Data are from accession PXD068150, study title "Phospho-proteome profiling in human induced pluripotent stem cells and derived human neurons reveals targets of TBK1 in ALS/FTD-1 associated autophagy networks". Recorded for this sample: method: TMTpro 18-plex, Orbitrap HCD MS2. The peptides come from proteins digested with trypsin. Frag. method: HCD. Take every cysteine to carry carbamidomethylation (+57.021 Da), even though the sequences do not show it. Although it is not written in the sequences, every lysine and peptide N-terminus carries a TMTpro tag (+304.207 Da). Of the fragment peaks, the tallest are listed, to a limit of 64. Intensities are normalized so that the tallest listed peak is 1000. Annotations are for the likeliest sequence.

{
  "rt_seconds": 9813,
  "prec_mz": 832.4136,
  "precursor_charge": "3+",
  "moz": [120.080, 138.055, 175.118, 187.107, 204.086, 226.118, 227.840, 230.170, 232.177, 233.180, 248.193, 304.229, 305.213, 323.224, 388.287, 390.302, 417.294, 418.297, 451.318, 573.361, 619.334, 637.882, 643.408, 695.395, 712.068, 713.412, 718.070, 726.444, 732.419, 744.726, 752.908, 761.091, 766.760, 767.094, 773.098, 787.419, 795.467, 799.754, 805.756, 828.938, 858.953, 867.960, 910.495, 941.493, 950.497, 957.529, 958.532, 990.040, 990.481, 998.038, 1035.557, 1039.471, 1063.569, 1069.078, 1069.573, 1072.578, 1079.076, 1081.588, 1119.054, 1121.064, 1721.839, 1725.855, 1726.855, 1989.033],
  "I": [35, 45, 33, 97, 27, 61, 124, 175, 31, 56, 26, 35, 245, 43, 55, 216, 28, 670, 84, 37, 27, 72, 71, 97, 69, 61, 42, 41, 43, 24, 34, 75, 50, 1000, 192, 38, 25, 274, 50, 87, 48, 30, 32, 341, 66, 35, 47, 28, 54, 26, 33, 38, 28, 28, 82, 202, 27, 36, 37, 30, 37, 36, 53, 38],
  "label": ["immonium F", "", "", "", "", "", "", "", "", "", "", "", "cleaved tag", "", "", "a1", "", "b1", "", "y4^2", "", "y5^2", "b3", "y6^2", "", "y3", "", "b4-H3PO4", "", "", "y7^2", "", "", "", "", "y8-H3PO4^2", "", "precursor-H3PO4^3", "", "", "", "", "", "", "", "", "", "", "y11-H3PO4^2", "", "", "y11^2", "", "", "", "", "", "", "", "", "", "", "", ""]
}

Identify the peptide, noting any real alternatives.
LPQT[Phospho]S[Phospho]DDEKKDF, probability 99%

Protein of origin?
SRA stem-loop-interacting RNA-binding protein, mitochondrial (SLIRP, Q9GZT3), residues 98 to 109.

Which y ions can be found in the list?
y3, y4, y5, y6, y7 and y11.

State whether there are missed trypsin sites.
Uncut after K9 and K10; total 2.